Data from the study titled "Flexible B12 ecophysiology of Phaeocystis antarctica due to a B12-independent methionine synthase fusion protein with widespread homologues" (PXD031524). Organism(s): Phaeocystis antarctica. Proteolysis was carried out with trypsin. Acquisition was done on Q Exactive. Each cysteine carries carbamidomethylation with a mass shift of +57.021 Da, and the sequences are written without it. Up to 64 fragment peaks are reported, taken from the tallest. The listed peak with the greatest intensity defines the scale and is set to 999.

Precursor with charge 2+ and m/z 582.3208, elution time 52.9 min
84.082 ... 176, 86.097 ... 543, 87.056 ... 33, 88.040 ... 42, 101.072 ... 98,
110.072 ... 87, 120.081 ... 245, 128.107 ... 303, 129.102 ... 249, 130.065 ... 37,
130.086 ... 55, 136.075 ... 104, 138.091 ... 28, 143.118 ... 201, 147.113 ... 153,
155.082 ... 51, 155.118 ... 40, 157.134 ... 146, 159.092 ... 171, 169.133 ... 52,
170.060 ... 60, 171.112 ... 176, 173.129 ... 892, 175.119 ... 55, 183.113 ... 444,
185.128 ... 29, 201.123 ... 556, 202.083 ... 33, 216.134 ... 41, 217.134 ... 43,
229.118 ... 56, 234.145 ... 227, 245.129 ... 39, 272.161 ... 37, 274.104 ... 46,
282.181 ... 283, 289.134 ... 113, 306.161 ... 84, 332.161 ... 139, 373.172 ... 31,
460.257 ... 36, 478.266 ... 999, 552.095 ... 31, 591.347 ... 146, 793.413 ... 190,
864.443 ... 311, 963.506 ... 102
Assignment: VTVASDIPFSK
Confidence: confident
Other contenders: none
Modified residues: none | Calculated mass: 1162.6234 Da | Intensity explained: 81% | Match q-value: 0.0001 | Protein: Large ribosomal subunit protein eL22 (PANT1444_LOCUS1430, A0A7S0E0Z6) | Position in protein: 66-76 | Taxon: Phaeocystis antarctica | Residues the ladder does not order: V1-T2, S5-D6, P8-F9
Annotated peaks: 147.113 (y1+), 234.145 (y2+), 478.266 (y4+), 591.347 (y5+), 793.413 (y7+), 864.443 (y8+), 963.506 (y9+), 201.123 (b2+), 129.102 (y1-H2O+), 130.086 (y1-NH3+), 216.134 (y2-H2O+), 460.257 (y4-H2O+), 183.113 (b2-H2O+), 282.181 (b3-H2O+), 173.129 (a2+), 143.118 (internal VA-CO), 171.112 (internal VA), 217.134 (internal PF-CO), 229.118 (internal DI), 245.129 (internal PF), 272.161 (internal TVA), 274.104 (internal ASD), 332.161 (internal PFS), 373.172 (internal VASD), 84.082 (immonium K-NH3), 86.097 (immonium L/I), 88.040 (immonium D), 120.081 (immonium F)